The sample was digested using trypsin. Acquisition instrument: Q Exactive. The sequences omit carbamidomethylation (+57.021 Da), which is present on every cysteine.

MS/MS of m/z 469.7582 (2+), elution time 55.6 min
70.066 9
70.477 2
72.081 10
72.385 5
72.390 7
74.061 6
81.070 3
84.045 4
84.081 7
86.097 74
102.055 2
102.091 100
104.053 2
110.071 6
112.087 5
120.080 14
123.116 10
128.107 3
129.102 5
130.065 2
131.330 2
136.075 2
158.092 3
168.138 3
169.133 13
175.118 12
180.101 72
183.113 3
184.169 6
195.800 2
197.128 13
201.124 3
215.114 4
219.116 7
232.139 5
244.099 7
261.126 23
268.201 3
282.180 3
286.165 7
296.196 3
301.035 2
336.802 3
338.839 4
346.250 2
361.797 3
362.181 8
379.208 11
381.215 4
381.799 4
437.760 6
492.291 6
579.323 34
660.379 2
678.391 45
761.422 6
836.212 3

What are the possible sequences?
#1 LM(ox)VSIFGR | 0.99

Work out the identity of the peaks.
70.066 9 ?
70.477 2 ?
72.081 10 imm V
72.385 5 ?
72.390 7 ?
74.061 6 ?
81.070 3 ?
84.045 4 ?
84.081 7 ?
86.097 74 imm L/I
102.055 2 ?
102.091 100 ?
104.053 2 imm M
110.071 6 ?
112.087 5 imm R-NH3
120.080 14 imm F
123.116 10 ?
128.107 3 ?
129.102 5 ?
130.065 2 ?
131.330 2 ?
136.075 2 ?
158.092 3 y1-NH3
168.138 3 ?
169.133 13 ?
175.118 12 y1
180.101 72 ?
183.113 3 internal-SI-H2O
184.169 6 ?
195.800 2 ?
197.128 13 b2-CH4SO
201.124 3 internal-SI
215.114 4 y2-NH3
219.116 7 ?
232.139 5 y2
244.099 7 ?
261.126 23 b2
268.201 3 ?
282.180 3 ?
286.165 7 ?
296.196 3 b3-CH4SO
301.035 2 ?
336.802 3 ?
338.839 4 ?
346.250 2 ?
361.797 3 ?
362.181 8 y3-NH3
379.208 11 y3
381.215 4 ?
381.799 4 ?
437.760 6 p-CH4SO 2+
492.291 6 y4
579.323 34 y5
660.379 2 y6-H2O
678.391 45 y6
761.422 6 ?
836.212 3 ?

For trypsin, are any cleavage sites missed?
Missed sites: 0.

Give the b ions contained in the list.
b2.

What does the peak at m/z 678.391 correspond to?
For m/z 678.391, the assignment is y6: the last 6 residues (VSIFGR), charge 1+.

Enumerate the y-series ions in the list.
y1, y2, y3, y4, y5 and y6.